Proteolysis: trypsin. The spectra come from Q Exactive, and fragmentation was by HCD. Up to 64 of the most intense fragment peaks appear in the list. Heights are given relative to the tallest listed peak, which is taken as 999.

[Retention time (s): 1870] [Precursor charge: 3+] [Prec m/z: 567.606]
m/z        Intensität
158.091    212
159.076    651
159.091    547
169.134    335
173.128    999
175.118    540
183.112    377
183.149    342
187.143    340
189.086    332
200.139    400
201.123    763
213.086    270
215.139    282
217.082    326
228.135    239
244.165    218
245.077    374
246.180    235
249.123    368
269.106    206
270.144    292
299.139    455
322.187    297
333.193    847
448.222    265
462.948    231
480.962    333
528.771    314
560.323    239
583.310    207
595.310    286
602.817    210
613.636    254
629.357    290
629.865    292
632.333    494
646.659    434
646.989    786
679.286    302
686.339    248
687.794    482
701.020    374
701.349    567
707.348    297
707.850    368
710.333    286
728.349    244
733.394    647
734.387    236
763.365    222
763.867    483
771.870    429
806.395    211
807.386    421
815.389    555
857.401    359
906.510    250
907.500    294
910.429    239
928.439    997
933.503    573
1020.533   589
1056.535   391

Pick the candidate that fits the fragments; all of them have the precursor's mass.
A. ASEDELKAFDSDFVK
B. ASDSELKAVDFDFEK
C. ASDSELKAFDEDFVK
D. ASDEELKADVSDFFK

A; ASEDELKAFDSDFVK. In terms of matched b and y ions, the counts are 11 for A, 3 for B, 4 for C and 7 for D.

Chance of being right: 99%
Peak labels:
928.439,y8
159.076,b2
815.389,y14^2+
771.870,y13^2+
1056.535,y9
707.850,y12^2+ 13C
857.401,y7
528.771,y9^2+
707.348,y12^2+
710.333,y6
595.310,y5
910.429,y8-H2O
246.180,y2